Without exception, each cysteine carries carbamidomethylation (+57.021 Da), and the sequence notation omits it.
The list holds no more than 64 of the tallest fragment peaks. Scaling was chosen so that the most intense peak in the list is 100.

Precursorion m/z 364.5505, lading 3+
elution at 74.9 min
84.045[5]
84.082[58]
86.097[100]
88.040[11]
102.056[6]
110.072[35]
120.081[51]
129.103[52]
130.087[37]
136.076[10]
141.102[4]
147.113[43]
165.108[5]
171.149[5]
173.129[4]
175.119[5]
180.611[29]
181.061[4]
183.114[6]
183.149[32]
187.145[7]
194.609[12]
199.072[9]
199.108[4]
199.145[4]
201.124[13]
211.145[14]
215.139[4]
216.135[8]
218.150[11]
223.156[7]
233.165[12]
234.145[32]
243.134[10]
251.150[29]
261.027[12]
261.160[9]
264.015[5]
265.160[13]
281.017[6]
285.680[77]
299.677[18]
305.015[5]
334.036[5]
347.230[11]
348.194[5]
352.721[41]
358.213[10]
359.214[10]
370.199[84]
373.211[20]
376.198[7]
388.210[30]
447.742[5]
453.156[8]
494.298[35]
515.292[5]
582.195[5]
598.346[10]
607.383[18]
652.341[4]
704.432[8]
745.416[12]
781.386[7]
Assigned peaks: {"Imm-K-NH3": 84.082, "Imm-L/I": 86.097, "Imm-H": 110.072, "Imm-F": 120.081, "y1-H2O+": 129.103, "y1-NH3+": 130.087, "y1+": 147.113, "internal LS-CO": 173.129, "internal LS-H2O": 183.114, "internal PL-CO": 183.149, "b3++": 194.609, "internal LS": 201.124, "internal PL": 211.145, "y2-H2O+": 216.135, "a2+": 223.156, "internal LF-CO": 233.165, "y2+": 234.145, "b4++": 243.134, "b2+": 251.150, "internal LF": 261.160, "b5++": 299.677, "y3+": 347.230, "internal FLS": 348.194, "y6++": 352.721, "internal PLF": 358.213, "b3-H2O+": 370.199, "b6++": 373.211, "b3+": 388.210, "y4+": 494.298, "b5+": 598.346, "y5+": 607.383, "y6+": 704.432, "b6+": 745.416}
Proposed peptide: HLHPLFLSK
Match probability: 0.99
Calculated monoisotopic mass: 1090.6287 Da; Matched intensity: 74%; Backbone bonds with an ion: 7 of 8; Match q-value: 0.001; Taxon: Saccharomyces cerevisiae; Termini: one end was not made by the enzyme; Order not shown by the fragments: H1-L2

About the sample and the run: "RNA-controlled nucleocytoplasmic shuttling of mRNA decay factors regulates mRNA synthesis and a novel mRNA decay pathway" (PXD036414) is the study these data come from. The sample was obtained from Saccharomyces cerevisiae. FLAG-tagged Xrn1 interactome affinity purified from yeast, separated by SDS-PAGE, in-gel trypsin digestion, LC-MS/MS on Q Exactive. The sample: treatment: anti-FLAG pull-down (bait Xrn1-FLAG); extract: SDS-PAGE in-gel tryptic digest. Peptides were generated by digestion with trypsin. Instrument: Q Exactive, HCD.